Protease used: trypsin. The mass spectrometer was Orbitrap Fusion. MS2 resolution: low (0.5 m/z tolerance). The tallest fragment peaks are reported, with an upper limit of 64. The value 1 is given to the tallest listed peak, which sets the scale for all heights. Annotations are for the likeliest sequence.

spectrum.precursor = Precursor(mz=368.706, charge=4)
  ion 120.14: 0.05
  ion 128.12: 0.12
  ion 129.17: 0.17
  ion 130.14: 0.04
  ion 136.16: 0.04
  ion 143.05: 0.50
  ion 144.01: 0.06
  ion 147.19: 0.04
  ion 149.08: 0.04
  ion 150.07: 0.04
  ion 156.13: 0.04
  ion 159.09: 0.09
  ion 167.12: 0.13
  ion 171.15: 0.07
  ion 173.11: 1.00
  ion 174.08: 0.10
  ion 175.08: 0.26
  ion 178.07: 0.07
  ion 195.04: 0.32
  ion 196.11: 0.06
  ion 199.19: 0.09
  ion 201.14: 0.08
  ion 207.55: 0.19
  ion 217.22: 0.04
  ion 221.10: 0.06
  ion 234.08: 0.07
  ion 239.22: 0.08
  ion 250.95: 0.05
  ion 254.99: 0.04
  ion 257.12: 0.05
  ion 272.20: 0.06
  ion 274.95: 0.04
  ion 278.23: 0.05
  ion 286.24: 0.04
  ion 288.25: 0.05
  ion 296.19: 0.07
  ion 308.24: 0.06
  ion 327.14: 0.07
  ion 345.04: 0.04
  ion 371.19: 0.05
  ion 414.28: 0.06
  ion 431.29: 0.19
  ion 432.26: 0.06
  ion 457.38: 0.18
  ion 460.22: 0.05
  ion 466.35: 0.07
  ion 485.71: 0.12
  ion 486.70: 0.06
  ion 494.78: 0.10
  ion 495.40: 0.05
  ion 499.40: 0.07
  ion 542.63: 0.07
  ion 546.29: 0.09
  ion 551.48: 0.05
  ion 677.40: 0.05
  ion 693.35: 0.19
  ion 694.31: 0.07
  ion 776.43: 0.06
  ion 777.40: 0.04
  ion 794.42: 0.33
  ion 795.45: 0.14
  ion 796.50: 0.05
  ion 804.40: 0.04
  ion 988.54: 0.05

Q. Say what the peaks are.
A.
* 175.08 = y1
* 431.29 = y3
* 546.29 = y4
* 693.35 = y5
* 794.42 = y6
* 988.54 = y8
* 494.78 = y8²⁺
* 551.48 = y9²⁺
* 201.14 = b2
* 371.19 = b4
* 414.28 = y3-NH3
* 776.43 = y6-H2O
* 457.38 = y7-H2O²⁺
* 485.71 = y8-H2O²⁺
* 173.11 = a2
* 120.14 = Imm-F
* 432.26 = y3 13C
* 694.31 = y5 13C
* 795.45 = y6 13C

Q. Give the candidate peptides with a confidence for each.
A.
1. SIGLIGHTFDQKR (0.99)

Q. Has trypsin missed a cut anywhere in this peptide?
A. n = 1; after K12.

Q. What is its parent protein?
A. ATP-citrate synthase beta chain protein 1 (ACLB-1, Q9C522), residues 579 to 591 (not unique: other genes encoding it, 4).

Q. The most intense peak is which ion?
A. The ion observed at m/z 173.11 is a2. It represents the first 2 residues (SI), charge 1+, minus CO.

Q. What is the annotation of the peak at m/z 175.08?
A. m/z 175.08 = y1; the last residue (R), charge 1+.